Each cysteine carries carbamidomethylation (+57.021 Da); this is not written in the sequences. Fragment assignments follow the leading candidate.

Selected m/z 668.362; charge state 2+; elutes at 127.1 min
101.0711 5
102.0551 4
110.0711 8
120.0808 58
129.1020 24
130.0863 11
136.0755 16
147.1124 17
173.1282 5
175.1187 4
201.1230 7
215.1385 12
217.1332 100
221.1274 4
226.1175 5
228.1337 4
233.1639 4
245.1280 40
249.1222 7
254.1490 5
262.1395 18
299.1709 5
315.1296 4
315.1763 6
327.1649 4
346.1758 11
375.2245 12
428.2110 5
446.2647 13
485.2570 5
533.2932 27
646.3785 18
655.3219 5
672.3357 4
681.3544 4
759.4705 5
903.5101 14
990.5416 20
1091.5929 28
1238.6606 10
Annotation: y1 147.1124; y2 262.1395; y3 375.2245; y4 446.2647; y5 533.2932; y6 646.3785; y9 903.5101; y10 990.5416; y11 1091.5929; y12 1238.6606; b2 245.1280; b3 346.1758; y1-H2O 129.1020; y1-NH3 130.0863; y6-NH3 2+ 315.1763; b7-H2O 672.3357; a2 217.1332; internal SI-CO 173.1282; internal SI 201.1230; internal FT-CO 221.1274; internal FT 249.1222; immonium F 120.0808
Sequence: PFTSGSILSALDK
Match confidence: 0.99
PTMs: none
Calculated monoisotopic mass: 1334.7082 Da
Share of listed intensity explained: 81%
Backbone bonds with an ion: 10 of 12
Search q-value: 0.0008
Protein match: Putative four and A half lim domains (A0A3Q0KCF3)
Stretches of unproven order: G5-I7

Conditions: The sample was sourced from Schistosoma mansoni. Conditions of this sample: material: male posterior third (back end); time: adult, 45 days after mouse infection; sex: male. The proteins had been digested by trypsin.